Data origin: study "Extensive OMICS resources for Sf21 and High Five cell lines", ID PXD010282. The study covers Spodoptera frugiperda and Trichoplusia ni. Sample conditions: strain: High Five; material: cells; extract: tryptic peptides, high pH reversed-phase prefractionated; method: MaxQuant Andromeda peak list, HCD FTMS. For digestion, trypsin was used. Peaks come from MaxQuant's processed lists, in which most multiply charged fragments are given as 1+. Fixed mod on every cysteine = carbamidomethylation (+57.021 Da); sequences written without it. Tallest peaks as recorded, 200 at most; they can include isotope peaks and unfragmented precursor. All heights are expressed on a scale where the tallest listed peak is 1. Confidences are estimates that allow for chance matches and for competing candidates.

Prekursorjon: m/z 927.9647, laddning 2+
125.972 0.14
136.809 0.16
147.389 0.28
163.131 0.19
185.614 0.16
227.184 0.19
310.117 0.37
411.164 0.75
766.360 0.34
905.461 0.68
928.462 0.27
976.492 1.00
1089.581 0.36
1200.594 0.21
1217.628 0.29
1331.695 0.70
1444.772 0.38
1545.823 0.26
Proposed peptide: [Carbamyl]-EHTLNQLAGAAFGAAGQR
How sure: low
Neutral mass: 1853.915 Da
Fragment annotation: b2 (310.117); b3 (411.164); b6 (766.360); y10 (905.461); y11 (976.492); y12 (1089.581); y13-NH3 (1200.594); y13 (1217.628); y14 (1331.695); y15 (1444.772); y16 (1545.823)